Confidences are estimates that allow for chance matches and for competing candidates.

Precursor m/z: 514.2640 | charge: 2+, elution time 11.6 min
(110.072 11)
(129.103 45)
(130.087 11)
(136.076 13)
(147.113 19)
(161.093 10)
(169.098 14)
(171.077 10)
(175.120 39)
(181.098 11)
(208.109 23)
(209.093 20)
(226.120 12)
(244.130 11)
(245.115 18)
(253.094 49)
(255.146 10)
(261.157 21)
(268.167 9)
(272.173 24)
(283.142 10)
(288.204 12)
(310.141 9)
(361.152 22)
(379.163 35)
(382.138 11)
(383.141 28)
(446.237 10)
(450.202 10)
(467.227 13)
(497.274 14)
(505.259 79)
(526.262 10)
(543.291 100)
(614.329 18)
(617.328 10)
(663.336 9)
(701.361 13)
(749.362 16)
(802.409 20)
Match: QPTSAPGQNK
Confidence: very high, 99%
Also possible: -
Chemical formula: C42H70N14O16
Precursor mass error: +3.9 ppm
Bond coverage: 7 of 9
Source protein: Mucin-7 (MUC7, Q8TAX7)
Protein positions: 346-355
Taxon: Homo sapiens
Observed mass: 1026.513 Da
Peak labels: 147.113 (y1) | 261.157 (y2) | 446.237 (y4) | 543.291 (y5) | 614.329 (y6) | 701.361 (y7) | 802.409 (y8) | 226.120 (b2) | 129.103 (y1-H2O) | 130.087 (y1-NH3) | 244.130 (y2-NH3) | 526.262 (y5-NH3) | 208.109 (b2-H2O) | 209.093 (b2-NH3) | 310.141 (b3-NH3) | 467.227 (b5-H2O) | 749.362 (b8-H2O) | 505.259 (precursor-H2O++) | 169.098 (AP internal) | 283.142 (PGQ internal)

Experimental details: Source organism: Homo sapiens. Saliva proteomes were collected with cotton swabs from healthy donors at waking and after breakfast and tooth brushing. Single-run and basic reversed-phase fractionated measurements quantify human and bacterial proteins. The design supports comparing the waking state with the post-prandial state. The sample: material: saliva; clinical group: healthy; fraction: 4. Protease used: trypsin. Acquired with HCD fragmentation.